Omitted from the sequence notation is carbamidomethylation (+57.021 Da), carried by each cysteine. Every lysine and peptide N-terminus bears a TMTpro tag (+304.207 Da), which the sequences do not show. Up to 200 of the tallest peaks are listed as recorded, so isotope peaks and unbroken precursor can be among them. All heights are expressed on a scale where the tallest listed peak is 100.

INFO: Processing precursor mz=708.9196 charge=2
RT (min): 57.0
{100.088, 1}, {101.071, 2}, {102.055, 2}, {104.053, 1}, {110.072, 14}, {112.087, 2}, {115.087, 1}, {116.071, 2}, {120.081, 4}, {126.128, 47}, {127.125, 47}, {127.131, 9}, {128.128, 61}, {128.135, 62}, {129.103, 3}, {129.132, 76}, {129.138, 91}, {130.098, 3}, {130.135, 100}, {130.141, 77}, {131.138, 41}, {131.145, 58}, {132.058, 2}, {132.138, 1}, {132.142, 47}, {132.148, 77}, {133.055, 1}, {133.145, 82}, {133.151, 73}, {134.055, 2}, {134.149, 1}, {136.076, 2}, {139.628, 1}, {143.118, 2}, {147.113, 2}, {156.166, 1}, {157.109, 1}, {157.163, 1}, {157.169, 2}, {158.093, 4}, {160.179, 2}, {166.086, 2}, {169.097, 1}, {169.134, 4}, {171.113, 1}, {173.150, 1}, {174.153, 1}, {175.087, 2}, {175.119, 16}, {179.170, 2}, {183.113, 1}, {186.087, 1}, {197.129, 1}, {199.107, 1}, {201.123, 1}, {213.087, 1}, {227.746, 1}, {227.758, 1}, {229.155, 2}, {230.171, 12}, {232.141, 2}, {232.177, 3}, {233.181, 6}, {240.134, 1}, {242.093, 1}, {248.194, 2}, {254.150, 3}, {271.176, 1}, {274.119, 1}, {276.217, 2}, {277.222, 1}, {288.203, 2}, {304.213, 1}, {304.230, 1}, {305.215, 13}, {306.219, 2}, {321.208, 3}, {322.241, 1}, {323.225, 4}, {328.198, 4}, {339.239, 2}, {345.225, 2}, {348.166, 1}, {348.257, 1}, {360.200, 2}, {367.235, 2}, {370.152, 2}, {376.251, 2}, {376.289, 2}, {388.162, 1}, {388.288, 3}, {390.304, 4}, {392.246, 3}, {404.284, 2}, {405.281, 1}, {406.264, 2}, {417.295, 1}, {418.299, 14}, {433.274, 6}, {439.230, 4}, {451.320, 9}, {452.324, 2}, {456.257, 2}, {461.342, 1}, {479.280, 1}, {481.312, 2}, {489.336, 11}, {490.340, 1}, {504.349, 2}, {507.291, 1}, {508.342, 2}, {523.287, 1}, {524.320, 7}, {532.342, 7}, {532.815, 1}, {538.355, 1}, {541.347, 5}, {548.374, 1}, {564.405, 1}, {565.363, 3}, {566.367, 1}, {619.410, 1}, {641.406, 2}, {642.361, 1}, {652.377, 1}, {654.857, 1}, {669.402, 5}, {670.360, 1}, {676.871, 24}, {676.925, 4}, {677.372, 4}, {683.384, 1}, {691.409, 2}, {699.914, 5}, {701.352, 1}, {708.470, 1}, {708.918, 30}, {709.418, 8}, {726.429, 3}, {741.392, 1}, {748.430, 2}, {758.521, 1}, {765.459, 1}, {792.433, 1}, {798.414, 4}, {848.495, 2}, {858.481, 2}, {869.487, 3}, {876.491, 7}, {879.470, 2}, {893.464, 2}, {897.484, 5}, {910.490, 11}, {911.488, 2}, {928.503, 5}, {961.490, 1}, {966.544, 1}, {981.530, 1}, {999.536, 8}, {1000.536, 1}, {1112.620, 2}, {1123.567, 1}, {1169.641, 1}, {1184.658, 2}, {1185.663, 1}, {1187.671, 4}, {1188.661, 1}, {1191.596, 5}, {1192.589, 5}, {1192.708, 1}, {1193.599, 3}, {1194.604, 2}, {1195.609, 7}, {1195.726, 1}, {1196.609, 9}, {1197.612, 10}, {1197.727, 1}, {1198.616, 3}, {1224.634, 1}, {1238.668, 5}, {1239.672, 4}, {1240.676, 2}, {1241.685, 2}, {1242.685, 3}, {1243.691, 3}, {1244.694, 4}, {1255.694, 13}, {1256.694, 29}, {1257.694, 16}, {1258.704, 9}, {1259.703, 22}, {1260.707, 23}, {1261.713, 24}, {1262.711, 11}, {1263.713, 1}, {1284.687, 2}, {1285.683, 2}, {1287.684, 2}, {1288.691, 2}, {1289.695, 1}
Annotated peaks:
130.135,reporter
129.138,reporter
133.145,reporter
132.148,reporter
130.141,reporter
129.132,reporter
133.151,reporter
128.135,reporter
128.128,reporter
131.145,reporter
132.142,reporter
127.125,reporter
126.128,reporter
131.138,reporter
708.918,p(2+)
175.119,y1
418.299,b1
305.215,cleaved tag
489.336,b2
127.131,reporter
999.536,y9
709.418,p(2+) 13C
524.320,y5-NH3
876.491,b5
541.347,y5
699.914,p-H2O(2+)
669.402,y6
928.503,y8
158.093,y1-NH3
390.304,a1
328.198,y3-NH3
726.429,y7
254.150,int PVG
691.409,b3
748.430,b4
345.225,y3
112.087,imm R-NH3
848.495,a5
858.481,b5-H2O
306.219,cleaved tag 13C
288.203,y2
101.071,imm Q
367.235,int PVGL
1000.536,y9 13C
271.176,y5(2+)
134.149,reporter
652.377,y6-NH3
461.342,a2
490.340,b2 13C
132.138,reporter
157.109,y1-H2O
388.162,int W(+15.99)GQ
Proposed peptide: LAW(+15.99)GQPVGLR (90%)
Modifications: oxidation on W3 | Matched intensity: 69% | Bond coverage: 8 of 9 | Organism: Homo sapiens | Precursor neutral mass: 1415.825 Da | Residues whose order the peaks leave open: P6-V7

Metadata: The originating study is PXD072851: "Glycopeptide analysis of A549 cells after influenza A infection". Recorded for this sample: organism: Homo sapiens; influenza A virus; strain: A549; material: cells; fraction: F14. Digest: trypsin. MS/MS fragmentation: HCD.